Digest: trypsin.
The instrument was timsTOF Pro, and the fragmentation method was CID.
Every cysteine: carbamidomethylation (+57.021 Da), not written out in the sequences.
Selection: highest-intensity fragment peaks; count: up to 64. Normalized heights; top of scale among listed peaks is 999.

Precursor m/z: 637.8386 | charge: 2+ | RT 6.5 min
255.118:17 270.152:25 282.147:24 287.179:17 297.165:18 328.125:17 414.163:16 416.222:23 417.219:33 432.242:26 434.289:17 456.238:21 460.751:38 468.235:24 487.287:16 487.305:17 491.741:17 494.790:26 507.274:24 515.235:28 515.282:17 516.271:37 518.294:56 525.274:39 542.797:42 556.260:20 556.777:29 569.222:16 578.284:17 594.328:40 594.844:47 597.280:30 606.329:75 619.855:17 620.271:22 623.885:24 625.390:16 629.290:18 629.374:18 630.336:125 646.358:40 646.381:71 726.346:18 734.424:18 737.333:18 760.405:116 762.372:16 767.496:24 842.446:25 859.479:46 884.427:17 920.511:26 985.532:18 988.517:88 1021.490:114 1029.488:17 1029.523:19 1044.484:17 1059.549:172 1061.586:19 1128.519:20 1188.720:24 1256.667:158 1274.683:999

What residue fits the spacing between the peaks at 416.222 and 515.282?
The spacing of 99.060 matches valine (V), whose residue mass is 99.068.

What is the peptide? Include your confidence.
SKAEVNQGNTVK
Probability: 0.99

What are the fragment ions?
270.152  b3-NH3
287.179  b3
416.222  b4
515.282  b5
518.294  y5
594.328  y11^2
646.358  y6
760.405  y7
842.446  y8-NH3
859.479  y8
988.517  y9
1029.488  b10
1059.549  y10
1274.683  p

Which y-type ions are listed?
y5, y6, y7, y8, y9, y10 and y11.

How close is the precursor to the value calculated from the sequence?
Computed m/z 637.8386, giving 0.0 ppm error.

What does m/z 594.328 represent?
The peak at m/z 594.328 is assigned to y11^2, which represents the last 11 residues (KAEVNQGNTVK), charge 2+.

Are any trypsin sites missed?
The count is 1, after K2.